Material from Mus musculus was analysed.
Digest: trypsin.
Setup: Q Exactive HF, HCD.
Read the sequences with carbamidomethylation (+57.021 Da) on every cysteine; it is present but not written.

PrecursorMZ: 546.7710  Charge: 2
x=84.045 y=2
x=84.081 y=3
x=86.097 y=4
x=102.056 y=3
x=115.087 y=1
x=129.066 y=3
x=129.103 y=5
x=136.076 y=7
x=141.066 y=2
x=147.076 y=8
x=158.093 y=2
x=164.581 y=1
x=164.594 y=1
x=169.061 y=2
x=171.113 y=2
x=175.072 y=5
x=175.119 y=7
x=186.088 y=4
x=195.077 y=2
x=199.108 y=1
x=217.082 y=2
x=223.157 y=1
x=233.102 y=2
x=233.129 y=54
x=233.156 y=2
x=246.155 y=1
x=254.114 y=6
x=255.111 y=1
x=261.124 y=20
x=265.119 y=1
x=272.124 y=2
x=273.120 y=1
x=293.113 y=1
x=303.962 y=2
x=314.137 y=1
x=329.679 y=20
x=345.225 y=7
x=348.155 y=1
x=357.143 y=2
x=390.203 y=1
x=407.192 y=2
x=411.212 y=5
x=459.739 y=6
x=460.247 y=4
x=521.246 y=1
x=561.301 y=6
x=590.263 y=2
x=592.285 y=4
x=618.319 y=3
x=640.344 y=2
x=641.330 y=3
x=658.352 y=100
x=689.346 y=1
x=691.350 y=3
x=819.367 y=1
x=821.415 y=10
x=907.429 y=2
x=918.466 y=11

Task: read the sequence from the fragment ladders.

Precursor at m/z 546.7710 and 2+, hence neutral mass 1091.527 Da.

y-ion ladder, read starting at the C-terminus, from H2O plus a proton (19.018):
y1 175.119: +156.101 = R
y2 246.155: +71.036 = A
y3 345.225: +99.070 = V
y4 460.247: +115.022 = D
y5 561.301: +101.054 = T
y6 658.352: +97.051 = P
y7 821.415: +163.063 = Y
y8 918.466: +97.051 = P
Difference between MH+ and the last y ion: 174.07 = maybe S + S

Stepping through the b ions from the N-terminus, beginning from a proton (1.007):
b2 175.072: +174.065 = maybe S + S
b3 272.124: +97.052 = P

What the steps support is <174.065>PYPTDVAR; they leave the rest open.

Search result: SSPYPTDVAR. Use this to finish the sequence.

174.065 = SS (calculated 174.064)
Its calculated mass is 1091.525 Da, and the precursor gives 1091.527.

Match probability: 0.99
Assignments: 658.35 [y_6], 233.13 [internal-PY-CO], 261.12 [internal-PY], 329.68 [y_6²⁺], 918.47 [y_8], 821.42 [y_7], 147.08 [a_2], 345.23 [y_3], 136.08 [immonium Y], 175.12 [y_1], 459.74 [y_8²⁺], 254.11 [b_3-H2O], 561.30 [y_5], 175.07 [b_2], 411.21 [y_7²⁺], 460.25 [y_4], 641.33 [y_6-NH3], 272.12 [b_3], 171.11 [internal-VA], 217.08 [internal-TD], 158.09 [y_1-NH3], 640.34 [y_6-H2O], 314.14 [internal-PTD], 348.16 [internal-SPY], 199.11 [internal-PT], 246.16 [y_2]